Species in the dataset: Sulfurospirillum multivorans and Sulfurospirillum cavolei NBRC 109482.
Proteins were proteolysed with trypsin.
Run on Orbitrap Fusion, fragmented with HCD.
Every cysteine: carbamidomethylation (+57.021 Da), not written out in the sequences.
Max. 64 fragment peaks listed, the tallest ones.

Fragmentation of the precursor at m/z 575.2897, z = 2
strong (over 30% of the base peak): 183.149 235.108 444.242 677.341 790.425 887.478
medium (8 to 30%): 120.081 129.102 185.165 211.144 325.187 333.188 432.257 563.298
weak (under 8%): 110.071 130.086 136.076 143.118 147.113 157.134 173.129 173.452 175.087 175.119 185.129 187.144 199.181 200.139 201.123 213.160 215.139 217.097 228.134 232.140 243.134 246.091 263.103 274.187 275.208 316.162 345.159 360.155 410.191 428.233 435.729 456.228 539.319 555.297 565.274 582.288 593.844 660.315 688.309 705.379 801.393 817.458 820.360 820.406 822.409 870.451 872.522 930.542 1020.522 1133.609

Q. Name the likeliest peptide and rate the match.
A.
  DFPINMVTGR - very strong, 99%

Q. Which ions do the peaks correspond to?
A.
immonium F 120.08
int(VT-CO) 173.13
y1 175.12
int(PI-CO) 183.15
int(IN-CO) 200.14
int(VT) 201.12
int(PI) 211.14
int(IN) 228.13
y2 232.14
a2 235.11
int(NM) 246.09
b2 263.10
y3-NH3 316.16
int(PIN) 325.19
y3 333.19
int(NMV) 345.16
b3 360.16
y4 432.26
y8-NH3²⁺ 435.73
y8²⁺ 444.24
int(PINM) 456.23
int(PINMV) 555.30
y5 563.30
y6-NH3 660.32
y6 677.34
y7 790.43
y8-NH3 870.45
y8 887.48

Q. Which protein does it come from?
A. Formate dehydrogenase, subunit alpha FdhA (fdhA2, A0AA86E0M0, Sulfurospirillum multivorans), residues 815 to 824.

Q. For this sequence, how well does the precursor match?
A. The error is 0.0 ppm, given a calculated m/z of 575.2897.

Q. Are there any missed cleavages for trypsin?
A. Missed sites: 0.